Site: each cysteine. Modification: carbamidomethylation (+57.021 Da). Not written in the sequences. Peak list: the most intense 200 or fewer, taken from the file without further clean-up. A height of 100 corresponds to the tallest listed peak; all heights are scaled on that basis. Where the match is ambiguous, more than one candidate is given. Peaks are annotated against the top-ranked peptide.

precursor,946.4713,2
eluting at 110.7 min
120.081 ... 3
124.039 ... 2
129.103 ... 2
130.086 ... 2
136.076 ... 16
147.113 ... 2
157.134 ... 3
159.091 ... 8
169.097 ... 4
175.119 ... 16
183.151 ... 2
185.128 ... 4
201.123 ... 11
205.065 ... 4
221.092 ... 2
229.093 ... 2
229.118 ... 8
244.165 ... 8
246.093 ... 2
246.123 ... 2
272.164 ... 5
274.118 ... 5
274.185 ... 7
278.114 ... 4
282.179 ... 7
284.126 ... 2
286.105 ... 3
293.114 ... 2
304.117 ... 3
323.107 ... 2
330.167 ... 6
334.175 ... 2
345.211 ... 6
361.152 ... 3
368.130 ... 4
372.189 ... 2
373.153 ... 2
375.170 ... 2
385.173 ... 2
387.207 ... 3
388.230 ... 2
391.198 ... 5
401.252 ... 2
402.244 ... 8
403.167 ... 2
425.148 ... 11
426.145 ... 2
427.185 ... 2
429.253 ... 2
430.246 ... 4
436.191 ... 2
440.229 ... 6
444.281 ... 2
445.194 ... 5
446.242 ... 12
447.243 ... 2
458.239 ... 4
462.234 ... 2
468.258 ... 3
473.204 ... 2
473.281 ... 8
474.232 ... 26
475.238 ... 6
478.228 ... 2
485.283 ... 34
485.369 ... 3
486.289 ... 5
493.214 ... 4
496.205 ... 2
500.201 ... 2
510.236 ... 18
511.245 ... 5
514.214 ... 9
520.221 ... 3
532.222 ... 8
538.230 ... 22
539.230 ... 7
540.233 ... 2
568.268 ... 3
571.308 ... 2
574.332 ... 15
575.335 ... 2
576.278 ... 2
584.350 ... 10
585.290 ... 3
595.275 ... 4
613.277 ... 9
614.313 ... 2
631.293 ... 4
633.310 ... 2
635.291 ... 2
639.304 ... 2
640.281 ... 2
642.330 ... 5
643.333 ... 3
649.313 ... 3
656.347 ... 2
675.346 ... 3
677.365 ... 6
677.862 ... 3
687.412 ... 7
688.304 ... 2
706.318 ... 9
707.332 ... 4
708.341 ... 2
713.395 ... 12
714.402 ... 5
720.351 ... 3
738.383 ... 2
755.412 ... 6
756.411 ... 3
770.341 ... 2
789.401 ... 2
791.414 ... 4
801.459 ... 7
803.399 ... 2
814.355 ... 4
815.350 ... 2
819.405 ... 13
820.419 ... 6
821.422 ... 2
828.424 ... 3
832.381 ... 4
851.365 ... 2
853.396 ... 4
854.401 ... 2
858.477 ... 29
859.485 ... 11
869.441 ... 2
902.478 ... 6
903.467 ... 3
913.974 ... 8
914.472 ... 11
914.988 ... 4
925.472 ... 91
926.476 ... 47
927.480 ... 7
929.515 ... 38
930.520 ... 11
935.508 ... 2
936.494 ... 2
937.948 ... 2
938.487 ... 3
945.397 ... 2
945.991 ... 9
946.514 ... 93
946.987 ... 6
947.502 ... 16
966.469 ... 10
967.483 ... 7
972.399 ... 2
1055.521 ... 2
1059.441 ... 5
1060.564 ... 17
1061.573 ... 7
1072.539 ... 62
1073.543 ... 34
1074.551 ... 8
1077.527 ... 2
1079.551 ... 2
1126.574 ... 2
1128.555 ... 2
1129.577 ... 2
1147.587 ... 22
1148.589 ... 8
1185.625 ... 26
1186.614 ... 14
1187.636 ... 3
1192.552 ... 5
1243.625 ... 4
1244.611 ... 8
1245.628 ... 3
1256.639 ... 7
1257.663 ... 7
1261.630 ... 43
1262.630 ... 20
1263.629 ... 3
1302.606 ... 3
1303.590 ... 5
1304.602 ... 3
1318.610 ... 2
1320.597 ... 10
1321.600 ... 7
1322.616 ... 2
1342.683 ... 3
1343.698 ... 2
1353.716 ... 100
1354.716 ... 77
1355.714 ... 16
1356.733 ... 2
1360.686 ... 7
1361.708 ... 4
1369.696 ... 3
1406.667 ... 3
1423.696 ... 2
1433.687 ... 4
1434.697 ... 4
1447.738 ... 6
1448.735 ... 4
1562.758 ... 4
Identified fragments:
y(1) +R	175.12
y(2) +V	274.19
y(3) +Q	402.24
y(4) +A	473.28
y(5) +T	574.33
y(6) +L	687.41
y(7) +N	801.46
y(8) +G	858.48
y(9) +A	929.52
y(10) +M	1060.56
y(11) +S	1147.59
y(12) +N	1261.63
y(13) +V	1360.69
y(14) +S	1447.74
y(15) +D	1562.76
b(2) +DL	229.12
b(3) +T	330.17
b(4) +D	445.19
b(5) +S	532.22
b(6) +V	631.29
b(8) +NS	832.38
b(13)	1318.61
y(11)-H2O	1129.58
y(12)-H2O	1243.63
y(12)-NH3	1244.61
y(13)-H2O	1342.68
b(4)-H2O	427.19
b(5)-H2O	514.21
b(6)-H2O	613.28
b(8)-H2O	814.36
a(2)	201.12
p-NH3++	937.95
y(5) M+1	575.34
y(8) M+1	859.49
y(9) M+1	930.52
y(10) M+1	1061.57
y(11) M+1	1148.59
y(12) M+1	1262.63
y(12) M+2	1263.63
y(13)-H2O M+1	1343.70
y(14) M+1	1448.74
Candidates, best first: {"DLTDSVNSMAGNLTAQVR": "90%"}
Elemental formula: C76H130N24O30S
Theoretical neutral mass: 1890.9105 Da
Precursor error: +9.2 ppm
Share of listed intensity explained: 24%
Cleavages seen: 16 of 17
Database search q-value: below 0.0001
Measured neutral mass: 1890.928 Da
Residues whose order the peaks leave open: D1-L2
Further peaks fit a co-eluting peptide: LGYGM[Oxidation]PALFPDEVPGGVR, 2+, precursor 945.97. Ions: b(3) 334.18, y(4) 388.23, b(4) 391.20, y(5) 485.28, b(5) 538.23, y(6) 584.35, b(7) 706.32, y(7) 713.40, b(8) 819.41, y(8) 828.42, y(9) 925.47, b(9) 966.47, y(10) 1072.54, y(11) 1185.63, y(13) 1353.72, b(13) 1406.67

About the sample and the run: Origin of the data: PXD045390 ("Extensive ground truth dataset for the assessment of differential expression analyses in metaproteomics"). Enzymatic digestion was performed using trypsin. Acquisition: HCD on Orbitrap Exploris 480.